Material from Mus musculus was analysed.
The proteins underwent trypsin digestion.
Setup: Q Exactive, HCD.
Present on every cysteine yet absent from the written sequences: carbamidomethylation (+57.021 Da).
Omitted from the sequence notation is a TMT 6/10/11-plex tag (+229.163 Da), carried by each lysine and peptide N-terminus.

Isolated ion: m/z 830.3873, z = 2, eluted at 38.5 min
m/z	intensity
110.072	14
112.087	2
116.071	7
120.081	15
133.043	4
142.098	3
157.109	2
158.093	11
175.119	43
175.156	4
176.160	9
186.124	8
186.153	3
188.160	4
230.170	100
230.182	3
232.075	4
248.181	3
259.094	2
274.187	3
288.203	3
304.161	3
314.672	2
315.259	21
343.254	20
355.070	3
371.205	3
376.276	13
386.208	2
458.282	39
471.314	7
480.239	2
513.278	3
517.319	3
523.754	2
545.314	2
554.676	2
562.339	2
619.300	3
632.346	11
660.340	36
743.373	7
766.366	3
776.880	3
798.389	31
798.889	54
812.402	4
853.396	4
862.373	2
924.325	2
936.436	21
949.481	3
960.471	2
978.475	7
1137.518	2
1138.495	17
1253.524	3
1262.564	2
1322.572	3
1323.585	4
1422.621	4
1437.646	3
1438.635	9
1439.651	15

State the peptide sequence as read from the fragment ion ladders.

Since the precursor at m/z 830.3873 has charge 2+, its neutral mass is 1658.760 Da.

From the C-terminus, the y series, with water plus one proton (19.018) as its origin:
y1 175.119: +156.101 = R
y2 274.187: +99.068 = V
y? 619.300: +345.113 = a gap, left open
y? 766.366: +147.066 = F
y? 853.396: +87.030 = S
Intact peptide (MH+) less the final y ion: 806.37 = a gap, left open

Reading from the N-terminal end, the b series starts at a proton (1.007):
b1 343.254: +342.247 = L/I with the terminal +229.16
b2 458.282: +115.028 = D
b3 545.314: +87.032 = S
b4 660.340: +115.026 = D

Joining the ladders at b 660.340 and y 853.396: 147.04 = M(+15.99)

So far the sequence reads LDSDM(+15.99)SF[gap 345.113]VR, with masses in place of the unread parts. L stands for leucine or isoleucine, which have the same mass.

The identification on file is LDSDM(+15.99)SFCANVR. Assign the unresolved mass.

345.113 = C(+57.02)AN (calculated 345.111)
Its calculated mass is 1658.760 Da, and the precursor gives 1658.760.

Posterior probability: 0.99
Assigned peaks: 112.09 -> imm R-NH3 | 120.08 -> imm F | 133.04 -> imm C(cam) | 157.11 -> y1-H2O | 158.09 -> y1-NH3 | 175.12 -> y1 | 230.17 -> intact tag | 274.19 -> y2 | 315.26 -> a1 | 343.25 -> b1 | 371.21 -> y3-NH3 | 458.28 -> b2 | 517.32 -> a3 | 545.31 -> b3 | 619.30 -> y5 | 632.35 -> a4 | 660.34 -> b4 | 743.37 -> b5-CH4SO | 766.37 -> y6 | 798.39 -> precursor-CH4SO 2+ | 798.89 -> precursor-CH4SO 2+ iso1 | 853.40 -> y7 | 936.44 -> y8-CH4SO | 1138.50 -> y10-CH4SO | 1253.52 -> y11-CH4SO